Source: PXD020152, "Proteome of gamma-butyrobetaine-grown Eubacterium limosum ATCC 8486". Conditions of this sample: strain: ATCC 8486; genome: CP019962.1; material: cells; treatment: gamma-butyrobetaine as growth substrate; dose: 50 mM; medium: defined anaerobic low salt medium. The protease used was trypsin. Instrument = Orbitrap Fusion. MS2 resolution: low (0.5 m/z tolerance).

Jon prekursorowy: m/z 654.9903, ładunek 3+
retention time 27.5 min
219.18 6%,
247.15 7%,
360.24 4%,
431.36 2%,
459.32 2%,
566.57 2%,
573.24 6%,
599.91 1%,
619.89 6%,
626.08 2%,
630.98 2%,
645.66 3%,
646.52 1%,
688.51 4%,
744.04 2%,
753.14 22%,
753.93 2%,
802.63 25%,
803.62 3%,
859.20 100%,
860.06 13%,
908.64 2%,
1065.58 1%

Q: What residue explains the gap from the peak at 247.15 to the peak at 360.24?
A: The peaks are 113.09 apart, matching leucine or isoleucine (L/I) with residue mass 113.08.

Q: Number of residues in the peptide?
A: Number of residues: 17.

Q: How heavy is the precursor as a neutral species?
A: 1961.949 Da, from (m/z − 1.00728) × 3.

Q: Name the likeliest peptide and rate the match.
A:
1. FVLVEDEPEDGLSKEEK - secure, 99%

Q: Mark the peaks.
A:
a2 219.18
b2 247.15
b3 360.24
b4 459.32
y15^3 573.24
y11^2 630.98
y12^2 688.51
y13^2 753.14
y14^2 802.63
y15^2 859.20

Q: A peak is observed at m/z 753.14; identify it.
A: The ion y13^2 gives the peak at m/z 753.14; it corresponds to the last 13 residues (EDEPEDGLSKEEK), charge 2+.

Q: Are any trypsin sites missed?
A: 1, C-terminal to K14.

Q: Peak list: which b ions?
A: b2, b3 and b4.

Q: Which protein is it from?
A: High molecular weight rubredoxin (hrb_1, A0A6N3HNF0), residues 75 to 91; the same sequence is also encoded elsewhere (other genes: 2).